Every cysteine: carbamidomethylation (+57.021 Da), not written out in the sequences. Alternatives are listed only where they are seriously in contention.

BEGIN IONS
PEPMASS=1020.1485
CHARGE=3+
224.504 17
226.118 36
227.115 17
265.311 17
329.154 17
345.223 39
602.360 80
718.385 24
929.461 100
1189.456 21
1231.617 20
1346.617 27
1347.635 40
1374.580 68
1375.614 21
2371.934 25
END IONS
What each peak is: 226.118 internal PAG; 345.223 y3; 602.360 y6; 929.461 y9; 1346.617 b13; 1374.580 y14
Hits:
1. APFPSTNSTTQVDPAGLGGGCNPDDSGIGIR, 60%

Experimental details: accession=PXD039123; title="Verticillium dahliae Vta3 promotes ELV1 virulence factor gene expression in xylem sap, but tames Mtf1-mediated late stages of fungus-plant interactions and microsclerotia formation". The sample originates from Verticillium dahliae JR2. Recorded for this sample: strain: JR2; material: mycelium; medium: potato dextrose medium; time: 5 days growth; extract: GFP-Trap pull-down eluate. The digesting enzyme was trypsin. Mass spectrometer: Q Exactive HF. Where isotope peaks gave a fragment's charge, it was converted to its singly charged m/z.